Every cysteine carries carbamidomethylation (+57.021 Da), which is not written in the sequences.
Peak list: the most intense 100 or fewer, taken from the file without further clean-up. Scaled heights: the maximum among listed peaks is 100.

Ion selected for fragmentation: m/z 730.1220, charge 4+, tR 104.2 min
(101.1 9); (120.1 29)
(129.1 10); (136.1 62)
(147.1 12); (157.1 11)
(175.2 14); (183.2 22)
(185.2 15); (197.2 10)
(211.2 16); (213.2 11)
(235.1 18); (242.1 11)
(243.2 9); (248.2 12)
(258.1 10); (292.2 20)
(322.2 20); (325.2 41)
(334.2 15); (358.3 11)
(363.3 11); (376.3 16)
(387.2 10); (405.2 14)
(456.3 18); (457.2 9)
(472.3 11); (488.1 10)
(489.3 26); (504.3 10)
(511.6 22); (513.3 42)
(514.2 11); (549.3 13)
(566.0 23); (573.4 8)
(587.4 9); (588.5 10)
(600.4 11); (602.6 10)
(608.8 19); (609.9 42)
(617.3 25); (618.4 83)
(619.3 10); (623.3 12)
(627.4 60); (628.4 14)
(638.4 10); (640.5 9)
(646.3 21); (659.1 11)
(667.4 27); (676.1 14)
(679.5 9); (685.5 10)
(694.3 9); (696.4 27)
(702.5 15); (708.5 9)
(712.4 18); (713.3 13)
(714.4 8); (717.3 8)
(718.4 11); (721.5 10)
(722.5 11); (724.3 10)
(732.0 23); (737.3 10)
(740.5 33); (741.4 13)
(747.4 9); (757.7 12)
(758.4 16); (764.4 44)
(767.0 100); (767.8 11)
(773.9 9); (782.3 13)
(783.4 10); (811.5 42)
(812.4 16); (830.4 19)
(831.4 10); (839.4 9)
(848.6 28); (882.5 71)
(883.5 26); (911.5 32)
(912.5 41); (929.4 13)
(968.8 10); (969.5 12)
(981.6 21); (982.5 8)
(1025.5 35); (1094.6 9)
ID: M(ox)SVAQTAHSQFEQAYQLVAAINGPLAR - 99%
Calculated mass: 2916.4552 Da | Precursor error: +1.3 ppm
Marked peaks: {"136.1": "Y immonium", "157.1": "y1-H2O", "175.2": "y1", "235.1": "b2", "334.2": "b3", "405.2": "b4", "456.3": "y4", "513.3": "y5", "514.2": "y5 isotope", "627.4": "y6", "628.4": "y6 isotope", "667.4": "b12++", "740.5": "y7", "741.4": "y7 isotope", "767.0": "b14++", "811.5": "y8", "812.4": "y8 isotope", "848.6": "b15++ or y16-H2O++", "882.5": "y9", "883.5": "y9 isotope", "912.5": "b16++", "929.4": "b9", "981.6": "y10", "982.5": "y10 isotope", "1094.6": "y11"}

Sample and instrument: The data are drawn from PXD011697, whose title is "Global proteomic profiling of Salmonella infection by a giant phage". Species sampled: Salmonella phage SPN3US. The sample: material: cells; medium: M9CA medium with glucose. Digested with trypsin. Note that the instrument was Orbitrap Fusion Lumos. Expect fragment mass errors of up to 0.5 m/z.